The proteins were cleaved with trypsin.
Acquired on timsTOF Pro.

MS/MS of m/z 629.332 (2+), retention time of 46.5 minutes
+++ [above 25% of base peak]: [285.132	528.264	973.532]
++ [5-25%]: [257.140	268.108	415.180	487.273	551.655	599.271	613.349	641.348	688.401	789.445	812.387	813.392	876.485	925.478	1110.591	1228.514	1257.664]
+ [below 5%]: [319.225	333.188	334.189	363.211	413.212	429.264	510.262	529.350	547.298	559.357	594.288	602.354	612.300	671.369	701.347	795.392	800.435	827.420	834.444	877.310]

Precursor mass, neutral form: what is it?
M = (m/z − 1.00728) × 2 = 1256.649 Da.

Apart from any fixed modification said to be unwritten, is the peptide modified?
None to report.

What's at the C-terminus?
It is lysine (K).

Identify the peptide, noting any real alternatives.
FHPSTEIIWK
Confidence in the match: very high, 99%

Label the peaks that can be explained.
y8 (973.532); b2 (285.132); internal PSTEI (528.264); p (1257.664); a2 (257.140); internal PSTEII (641.348); internal PSTE (415.180); y7 (876.485); y6 (789.445); y9 (1110.591); b8 (925.478); y8²⁺ (487.273); b7 (812.387); y5 (688.401); y9-NH3²⁺ (547.298); y2 (333.188); y5-NH3 (671.369); y4 (559.357)

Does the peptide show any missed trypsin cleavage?
There are none.

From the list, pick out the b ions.
b2, b7 and b8.

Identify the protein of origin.
CD58 molecule (CD58, A0AAA9S547), residues 125 to 134.